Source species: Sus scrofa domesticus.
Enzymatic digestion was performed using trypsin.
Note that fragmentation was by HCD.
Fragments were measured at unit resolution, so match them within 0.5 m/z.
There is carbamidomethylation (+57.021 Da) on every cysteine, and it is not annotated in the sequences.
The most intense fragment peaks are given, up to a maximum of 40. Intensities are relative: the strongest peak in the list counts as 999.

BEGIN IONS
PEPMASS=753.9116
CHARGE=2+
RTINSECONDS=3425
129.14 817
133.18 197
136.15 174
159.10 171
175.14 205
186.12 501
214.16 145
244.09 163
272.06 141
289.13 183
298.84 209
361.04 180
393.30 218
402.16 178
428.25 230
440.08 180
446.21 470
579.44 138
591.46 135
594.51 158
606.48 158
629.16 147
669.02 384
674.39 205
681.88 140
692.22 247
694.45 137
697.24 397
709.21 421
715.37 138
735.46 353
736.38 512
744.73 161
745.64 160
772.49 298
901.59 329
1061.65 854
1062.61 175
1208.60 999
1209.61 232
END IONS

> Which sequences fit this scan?
* LGKFCEGLSILNR (secure)

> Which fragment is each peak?
m/z 1208.60: y_10
m/z 1061.65: y_9
m/z 446.21: b_4
m/z 697.24: y_12++
m/z 669.02: y_11++
m/z 735.46: b_6
m/z 901.59: y_8
m/z 772.49: y_7
m/z 1209.61: y_10 M+1
m/z 428.25: b_4-H2O
m/z 175.14: y_1
m/z 289.13: y_2
m/z 402.16: y_3
m/z 1062.61: y_9 M+1
m/z 744.73: precursor-H2O++
m/z 606.48: b_5
m/z 272.06: y_2-NH3
m/z 715.37: y_6